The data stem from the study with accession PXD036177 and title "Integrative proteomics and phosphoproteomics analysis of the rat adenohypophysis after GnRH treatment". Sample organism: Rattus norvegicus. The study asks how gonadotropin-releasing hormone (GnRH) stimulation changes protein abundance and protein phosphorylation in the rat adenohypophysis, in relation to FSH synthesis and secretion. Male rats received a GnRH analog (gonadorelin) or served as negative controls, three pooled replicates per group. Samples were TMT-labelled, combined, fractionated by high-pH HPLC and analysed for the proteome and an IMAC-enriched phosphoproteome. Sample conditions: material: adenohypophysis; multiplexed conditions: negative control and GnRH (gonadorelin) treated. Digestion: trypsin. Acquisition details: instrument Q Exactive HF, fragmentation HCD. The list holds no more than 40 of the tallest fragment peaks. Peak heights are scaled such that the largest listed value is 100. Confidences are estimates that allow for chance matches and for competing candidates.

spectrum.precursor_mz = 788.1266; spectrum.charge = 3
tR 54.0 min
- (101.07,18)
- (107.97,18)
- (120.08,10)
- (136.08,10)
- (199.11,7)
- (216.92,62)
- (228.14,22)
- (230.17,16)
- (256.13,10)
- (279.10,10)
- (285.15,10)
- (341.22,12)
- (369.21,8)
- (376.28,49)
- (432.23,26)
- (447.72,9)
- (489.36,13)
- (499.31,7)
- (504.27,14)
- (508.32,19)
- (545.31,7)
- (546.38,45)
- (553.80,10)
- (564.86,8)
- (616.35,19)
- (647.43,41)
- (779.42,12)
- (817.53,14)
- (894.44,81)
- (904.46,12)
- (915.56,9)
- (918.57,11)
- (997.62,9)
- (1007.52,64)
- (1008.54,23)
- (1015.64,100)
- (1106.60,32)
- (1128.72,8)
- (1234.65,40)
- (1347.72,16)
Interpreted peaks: y1 +K[TMT6plex] at 376.28 | y2 +I at 489.36 | y3 +G at 546.38 | y4 +T at 647.43 | y6 +GL at 817.53 | y7 +T at 918.57 | y8 +P at 1015.64 | y8(2+) at 508.32 | y9 +L at 1128.72 | y9(2+) at 564.86 | b2 +[TMT6plex]-SN[Deamidated] at 432.23 | b3 +L at 545.31 | b4 +A at 616.35 | b5 +Y at 779.42 | b6 +D at 894.44 | b7 +I at 1007.52 | b8 +V at 1106.60 | b9 +Q at 1234.65 | y8-18 at 997.62 | y8-18(2+) at 499.31 | internal PT at 199.11 | internal VQ at 228.14 | internal PTG at 256.13 | internal YD at 279.10 | internal IVQ at 341.22 | internal LPTG at 369.21 | imm Q at 101.07 | imm Y at 136.08 | cleaved tag at 230.17
Likeliest peptide: [TMT6plex]-SN[Deamidated]LAYDIVQLPTGLTGIK[TMT6plex] (prob. 98%)
Modifications: a TMT 6/10/11-plex tag on the N-terminus, deamidation on N2 and a TMT 6/10/11-plex tag on K18
Share of listed intensity explained: 79%
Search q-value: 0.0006
Source protein: Heat shock 70 kDa protein 4 (Hspa4, O88600)
Location: 85-102
Observed mass: 2361.358 Da
Order not fixed by the main ion series: S1-N2, G13-L14